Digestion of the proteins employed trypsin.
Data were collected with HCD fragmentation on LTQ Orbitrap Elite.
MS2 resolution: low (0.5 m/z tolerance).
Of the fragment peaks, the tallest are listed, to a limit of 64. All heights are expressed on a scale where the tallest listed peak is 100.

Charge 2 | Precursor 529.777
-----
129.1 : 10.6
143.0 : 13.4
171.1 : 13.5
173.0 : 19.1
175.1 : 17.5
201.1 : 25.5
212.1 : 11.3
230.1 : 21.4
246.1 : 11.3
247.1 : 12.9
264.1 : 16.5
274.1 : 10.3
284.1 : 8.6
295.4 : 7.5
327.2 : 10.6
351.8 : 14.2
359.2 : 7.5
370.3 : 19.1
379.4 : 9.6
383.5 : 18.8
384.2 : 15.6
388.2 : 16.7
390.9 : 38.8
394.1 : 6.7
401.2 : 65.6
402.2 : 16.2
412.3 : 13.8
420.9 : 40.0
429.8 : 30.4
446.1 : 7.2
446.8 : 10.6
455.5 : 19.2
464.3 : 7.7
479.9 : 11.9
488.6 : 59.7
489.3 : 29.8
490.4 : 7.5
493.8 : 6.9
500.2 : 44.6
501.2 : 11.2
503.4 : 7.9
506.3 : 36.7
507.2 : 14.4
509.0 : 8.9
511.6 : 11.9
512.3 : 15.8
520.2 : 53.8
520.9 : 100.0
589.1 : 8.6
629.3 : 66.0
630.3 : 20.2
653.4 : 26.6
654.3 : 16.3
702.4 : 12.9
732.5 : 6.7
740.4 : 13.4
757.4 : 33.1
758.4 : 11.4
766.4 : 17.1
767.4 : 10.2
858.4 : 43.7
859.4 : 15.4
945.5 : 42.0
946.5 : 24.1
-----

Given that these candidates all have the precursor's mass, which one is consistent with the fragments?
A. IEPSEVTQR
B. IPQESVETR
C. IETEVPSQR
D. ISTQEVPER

D, namely ISTQEVPER. b and y ion matches: 3 for A, 3 for B, 2 for C and 10 for D.

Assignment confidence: 0.99
Explained peaks:
  173.0 a2
  175.1 y1
  201.1 b2
  274.1 a3
  284.1 b3-H2O
  379.4 y6^2
  384.2 y3-NH3
  401.2 y3
  402.2 y3 isotope
  412.3 b4-H2O
  429.8 y7^2
  464.3 y8-H2O^2
  500.2 y4
  501.2 y4 isotope
  520.9 p-H2O^2
  629.3 y5
  630.3 y5 isotope
  757.4 y6
  758.4 y6 isotope
  858.4 y7
  859.4 y7 isotope
  945.5 y8
  946.5 y8 isotope